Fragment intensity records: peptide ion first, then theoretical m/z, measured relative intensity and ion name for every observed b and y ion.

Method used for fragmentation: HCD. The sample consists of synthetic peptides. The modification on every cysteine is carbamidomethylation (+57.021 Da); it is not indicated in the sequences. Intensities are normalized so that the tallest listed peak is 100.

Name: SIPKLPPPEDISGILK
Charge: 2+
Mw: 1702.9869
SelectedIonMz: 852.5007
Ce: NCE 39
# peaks
147.113 (17) "y1"
201.123 (15) "b2"
260.197 (17) "y2"
426.271 (4) "b4"
430.302 (9) "y4"
486.274 (12) "y9^2"
517.334 (19) "y5"
534.800 (34) "y10^2"
539.355 (31) "b5"
583.327 (14) "y11^2"
630.419 (18) "y6"
745.445 (11) "y7"
874.488 (5) "y8"
971.541 (38) "y9"
1068.594 (76) "y10"
1165.646 (100) "y11"
1278.730 (6) "y12"

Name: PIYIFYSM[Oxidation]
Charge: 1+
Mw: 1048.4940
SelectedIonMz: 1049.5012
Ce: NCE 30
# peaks
166.053 (6) "y1"
211.144 (43) "b2"
253.085 (26) "y2"
374.207 (100) "b3"
416.149 (10) "y3"
487.292 (30) "b4"
563.217 (7) "y4"
634.360 (15) "b5"
676.301 (2) "y5"
797.423 (5) "b6"

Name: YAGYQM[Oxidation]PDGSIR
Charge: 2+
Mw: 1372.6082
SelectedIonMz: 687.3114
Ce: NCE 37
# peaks
175.119 (16) "y1"
235.108 (33) "b2"
288.203 (3) "y2"
292.129 (42) "b3"
322.672 (8) "y6^2"
375.235 (2) "y3"
432.257 (67) "y4"
455.193 (2) "b4"
547.283 (5) "y5"
583.251 (1) "b5"
644.336 (100) "y6"
791.372 (19) "y7"
919.430 (8) "y8"
1082.494 (2) "y9"
1139.515 (5) "y10"

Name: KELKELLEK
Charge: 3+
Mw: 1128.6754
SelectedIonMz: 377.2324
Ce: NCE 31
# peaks
147.113 (100) "y1"
258.145 (64) "b2"
276.155 (50) "y2"
314.687 (11) "b5^2"
371.229 (56) "b3"
380.234 (22) "y6^2"
389.239 (100) "y3"
492.292 (8) "b8^2"
499.324 (8) "b4"
501.298 (78) "y8^2"
628.366 (19) "b5"
631.366 (6) "y5"
741.451 (14) "b6"
759.461 (83) "y6"

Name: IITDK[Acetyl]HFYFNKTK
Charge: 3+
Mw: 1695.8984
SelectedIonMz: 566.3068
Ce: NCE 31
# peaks
147.113 (9) "y1"
227.175 (9) "b2"
248.160 (9) "y2"
490.298 (1) "y4"
542.782 (6) "y8^2"
627.835 (20) "y9^2"
637.367 (6) "y5"
685.349 (11) "y10^2"
735.872 (100) "y11^2"
792.414 (31) "y12^2"
800.430 (13) "y6"
947.499 (15) "y7"
1084.557 (10) "y8"

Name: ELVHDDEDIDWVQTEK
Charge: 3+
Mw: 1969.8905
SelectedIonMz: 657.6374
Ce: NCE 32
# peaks
147.113 (18) "y1"
240.134 (4) "b4^2"
243.134 (8) "b2"
276.155 (10) "y2"
302.669 (2) "y5^2"
377.203 (45) "y3"
395.708 (2) "y6^2"
477.196 (3) "b8^2"
479.261 (12) "b4"
505.262 (49) "y4"
591.251 (1) "b10^2"
594.288 (10) "b5"
604.330 (84) "y5"
709.315 (8) "b6"
790.409 (54) "y6"
838.358 (12) "b7"
905.436 (71) "y7"
953.385 (100) "b8"
1018.520 (5) "y8"
1066.469 (11) "b9"
1133.547 (2) "y9"
1181.496 (35) "b10"
1367.575 (3) "b11"

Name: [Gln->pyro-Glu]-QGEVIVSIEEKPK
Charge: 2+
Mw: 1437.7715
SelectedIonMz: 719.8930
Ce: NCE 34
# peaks
147.113 (2) "y1"
169.061 (2) "b2"
244.166 (19) "y2"
298.103 (30) "b3"
372.261 (15) "y3"
397.172 (100) "b4"
415.735 (2) "y7^2"
465.269 (3) "y8^2"
501.303 (9) "y4"
510.256 (34) "b5"
521.811 (4) "y9^2"
571.345 (1) "y10^2"
609.324 (5) "b6"
630.346 (15) "y5"
696.356 (1) "b7"
743.430 (11) "y6"
830.462 (61) "y7"
929.530 (59) "y8"
1042.614 (18) "y9"

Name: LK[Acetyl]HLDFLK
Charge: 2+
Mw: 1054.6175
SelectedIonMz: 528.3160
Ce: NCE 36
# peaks
147.113 (94) "y1"
260.197 (45) "y2"
284.197 (41) "b2"
325.187 (17) "b5^2"
386.721 (37) "y6^2"
398.721 (6) "b6^2"
407.265 (36) "y3"
421.256 (58) "b3"
471.774 (41) "y7^2"
522.292 (40) "y4"
534.340 (9) "b4"
635.376 (39) "y5"
649.367 (51) "b5"
772.435 (100) "y6"
796.435 (58) "b6"
909.519 (9) "b7"
942.541 (17) "y7"

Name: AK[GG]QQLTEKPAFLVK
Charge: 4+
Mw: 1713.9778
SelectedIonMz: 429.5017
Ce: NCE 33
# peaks
147.113 (45) "y1"
221.624 (5) "b3^2"
246.181 (20) "y2"
314.182 (26) "b2"
337.715 (13) "y6^2"
359.265 (14) "y3"
401.763 (12) "y7^2"
442.241 (23) "b3"
506.334 (12) "y4"
516.808 (35) "y9^2"
570.299 (17) "b4"
573.350 (10) "y10^2"
577.371 (10) "y5"
674.424 (100) "y6"
802.519 (21) "y7"
931.561 (7) "y8"
1032.609 (5) "y9"

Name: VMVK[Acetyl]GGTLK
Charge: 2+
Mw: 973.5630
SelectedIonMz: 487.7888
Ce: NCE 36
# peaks
147.113 (17) "y1"
231.116 (56) "b2"
260.197 (11) "y2"
323.200 (6) "y6^2"
330.185 (2) "b3"
361.245 (9) "y3"
372.734 (10) "y7^2"
418.266 (12) "y4"
438.255 (3) "y8^2"
475.287 (79) "y5"
500.290 (2) "b4"
645.393 (93) "y6"
744.461 (100) "y7"
875.502 (28) "y8"

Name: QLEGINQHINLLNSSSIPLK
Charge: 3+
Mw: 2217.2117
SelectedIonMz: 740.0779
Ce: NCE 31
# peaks
147.113 (19) "y1"
242.150 (14) "b2"
260.197 (13) "y2"
357.250 (100) "y3"
371.193 (5) "b3"
470.334 (5) "y4"
557.366 (4) "y5"
574.296 (1) "b10^2"
644.398 (8) "y6"
718.417 (8) "y13^2"
731.430 (14) "y7"
839.468 (11) "y15^2"
845.473 (37) "y8"
896.010 (3) "y16^2"
924.521 (14) "y17^2"
958.557 (15) "y9"
980.018 (5) "b18^2"
989.042 (16) "y18^2"
1071.641 (5) "y10"
1185.684 (17) "y11"
1298.768 (7) "y12"
1435.827 (1) "y13"

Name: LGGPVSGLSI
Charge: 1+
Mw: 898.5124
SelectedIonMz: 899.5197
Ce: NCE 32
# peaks
132.102 (1) "y1"
171.113 (5) "b2"
219.134 (40) "y2"
228.134 (15) "b3"
325.187 (31) "b4"
332.218 (3) "y3"
424.255 (74) "b5"
476.271 (32) "y5"
511.287 (67) "b6"
568.309 (100) "b7"
575.340 (2) "y6"
672.393 (42) "y7"
681.393 (55) "b8"
729.414 (32) "y8"
768.425 (21) "b9"
786.436 (9) "y9"

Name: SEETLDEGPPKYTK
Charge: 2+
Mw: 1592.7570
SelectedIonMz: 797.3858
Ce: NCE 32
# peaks
147.113 (27) "y1"
217.082 (100) "b2"
248.160 (27) "y2"
346.124 (43) "b3"
411.224 (22) "y3"
447.172 (37) "b4"
460.248 (4) "y8^2"
517.761 (5) "y9^2"
539.319 (6) "y4"
560.256 (7) "b5"
574.303 (6) "y10^2"
624.827 (13) "y11^2"
636.372 (18) "y5"
675.283 (7) "b6"
689.348 (12) "y12^2"
733.424 (69) "y6"
753.870 (2) "y13^2"
790.446 (78) "y7"
919.488 (44) "y8"
1034.515 (87) "y9"
1147.599 (38) "y10"
1248.647 (27) "y11"
1346.611 (6) "b12"
1377.690 (13) "y12"